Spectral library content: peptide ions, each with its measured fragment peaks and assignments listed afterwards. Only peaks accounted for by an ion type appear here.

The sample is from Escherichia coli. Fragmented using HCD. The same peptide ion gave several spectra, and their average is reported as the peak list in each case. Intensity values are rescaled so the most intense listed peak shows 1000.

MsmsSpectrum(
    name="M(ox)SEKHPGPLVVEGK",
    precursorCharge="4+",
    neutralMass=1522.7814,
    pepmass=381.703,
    data={129.102: (1000, "y1-H2O+"), 130.086: (276, "y1-NH3+"), 147.113: (372, "y1+"), 186.124: (221, "y2-H2O+"), 204.134: (699, "y2+"), 315.166: (173, "y3-H2O+"), 333.176: (221, "y3+"), 371.229: (448, "y7++"), 432.246: (376, "y4+"), 448.267: (519, "y9++"), 459.591: (408, "y13+++"), 482.235: (283, "int. SEKH"), 531.315: (451, "y5+"), 644.398: (193, "y6+"), 741.453: (343, "y7+"), 798.472: (266, "y8+"), 895.526: (225, "y9+")}
)
Conf.: firm